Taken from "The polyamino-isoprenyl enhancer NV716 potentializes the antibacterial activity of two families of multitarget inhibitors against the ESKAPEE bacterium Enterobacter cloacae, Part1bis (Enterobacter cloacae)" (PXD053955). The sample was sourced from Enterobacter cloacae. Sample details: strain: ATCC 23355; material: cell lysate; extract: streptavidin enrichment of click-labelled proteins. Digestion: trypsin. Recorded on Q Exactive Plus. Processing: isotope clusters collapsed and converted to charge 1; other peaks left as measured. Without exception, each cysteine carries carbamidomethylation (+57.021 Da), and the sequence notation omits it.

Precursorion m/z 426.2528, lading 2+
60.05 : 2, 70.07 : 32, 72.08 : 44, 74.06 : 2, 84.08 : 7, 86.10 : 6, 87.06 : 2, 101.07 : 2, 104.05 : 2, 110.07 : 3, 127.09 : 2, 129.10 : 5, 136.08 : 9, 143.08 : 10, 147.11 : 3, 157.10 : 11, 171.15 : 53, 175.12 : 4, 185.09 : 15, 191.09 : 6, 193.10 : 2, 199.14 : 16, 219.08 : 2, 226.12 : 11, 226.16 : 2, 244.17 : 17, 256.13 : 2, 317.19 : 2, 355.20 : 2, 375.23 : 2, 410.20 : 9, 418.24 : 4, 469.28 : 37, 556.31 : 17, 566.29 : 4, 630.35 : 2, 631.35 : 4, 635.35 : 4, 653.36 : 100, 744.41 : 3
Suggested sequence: VVPSPQPK
Confidence: 0.98
Mods: none
Formula: C39H66N10O11
Mass error: -0.2 ppm
Intensity explained: 84%
Bond coverage: 5 of 7
Order taken from the database: P5-Q6
Peaks accounted for:
60.05 : 2 (S immonium), 70.07 : 32 (P immonium), 72.08 : 44 (V immonium), 74.06 : 2 (unknown), 84.08 : 7 (K-NH3 immonium), 86.10 : 6 (unknown), 87.06 : 2 (unknown), 101.07 : 2 (Q immonium), 104.05 : 2 (unknown), 110.07 : 3 (unknown), 127.09 : 2 (unknown), 129.10 : 5 (y1-H2O), 136.08 : 9 (unknown), 143.08 : 10 (unknown), 147.11 : 3 (y1), 157.10 : 11 (internal PS-CO), 171.15 : 53 (a2), 175.12 : 4 (unknown), 185.09 : 15 (internal PS), 191.09 : 6 (unknown), 193.10 : 2 (unknown), 199.14 : 16 (b2), 219.08 : 2 (unknown), 226.12 : 11 (internal PQ), 226.16 : 2 (y2-H2O), 244.17 : 17 (y2), 256.13 : 2 (unknown), 317.19 : 2 (unknown), 355.20 : 2 (y3-NH3), 375.23 : 2 (unknown), 410.20 : 9 (internal PSPQ), 418.24 : 4 (unknown), 469.28 : 37 (y4), 556.31 : 17 (y5), 566.29 : 4 (unknown), 630.35 : 2 (unknown), 631.35 : 4 (unknown), 635.35 : 4 (y6-H2O), 653.36 : 100 (y6), 744.41 : 3 (unknown)